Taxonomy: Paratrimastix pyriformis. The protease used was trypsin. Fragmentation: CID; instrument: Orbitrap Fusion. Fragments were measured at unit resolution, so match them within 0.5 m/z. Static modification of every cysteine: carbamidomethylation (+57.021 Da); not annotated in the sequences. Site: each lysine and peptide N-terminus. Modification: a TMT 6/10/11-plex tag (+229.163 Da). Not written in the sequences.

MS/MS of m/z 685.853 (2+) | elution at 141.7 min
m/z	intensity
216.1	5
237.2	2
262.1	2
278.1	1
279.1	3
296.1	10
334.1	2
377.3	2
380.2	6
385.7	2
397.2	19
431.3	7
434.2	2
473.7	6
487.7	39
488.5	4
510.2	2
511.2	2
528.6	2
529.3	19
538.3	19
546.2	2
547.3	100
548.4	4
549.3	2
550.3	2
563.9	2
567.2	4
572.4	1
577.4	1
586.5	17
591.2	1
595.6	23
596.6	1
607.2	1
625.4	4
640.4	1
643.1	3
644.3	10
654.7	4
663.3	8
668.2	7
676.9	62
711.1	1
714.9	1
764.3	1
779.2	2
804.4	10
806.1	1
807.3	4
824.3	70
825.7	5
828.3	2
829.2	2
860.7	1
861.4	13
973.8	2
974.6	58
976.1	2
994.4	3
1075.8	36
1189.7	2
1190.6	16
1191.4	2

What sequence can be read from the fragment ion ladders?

The precursor m/z of 685.853 at charge 2+ translates to a neutral mass of 1369.691 Da.

In the y series, reading runs from the C-terminus and begins at water plus a proton (19.018):
y2 296.1: +277.1 = perhaps N + Y (order unknown)
y3 397.2: +101.1 = T
y4 510.2: +113.0 = L/I
y5 567.2: +57.0 = G
y7 824.3: +257.1 = perhaps A + W, or C(+57.02) + P, or E + Q, or R + T (order unknown)
y9 994.4: +170.1 = perhaps A + V, or G + L/I (order unknown)
Interval from the last y ion to the full peptide (MH+): 376.3 = F with the terminal +229.16

b series (read from the N-terminus; start 1.007, a proton):
b1 377.3: +376.3 = F with the terminal +229.16
b2 434.2: +56.9 = G
b3 547.3: +113.1 = L/I
b4 644.3: +97.0 = P
b5 804.4: +160.1 = C(+57.02)
b6 861.4: +57.0 = G
b7 974.6: +113.2 = L/I
b8 1075.8: +101.2 = T
b9 1189.7: +113.9 = N
End of the b ladder to MH+ - H2O: 163.0 = Y

The peptide matched here is FGLPCGLTNY; its mass is calculated as 1369.690 Da. These steps cannot tell L from I.

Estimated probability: 99%
Explained peaks: 547.3: b3 | 824.3: y7 | 676.9: precursor-H2O^2+ | 974.6: b7 | 1075.8: b8 | 397.2: y3 | 529.3: b3-H2O | 861.4: b6 | 804.4: b5 | 296.1: y2 | 644.3: b4 | 380.2: y3-NH3 | 807.3: y7-NH3 | 567.2: y5 | 548.4: b3 isotope | 279.1: y2-NH3 | 994.4: y9 | 434.2: b2 | 510.2: y4 | 377.3: b1 | 1189.7: b9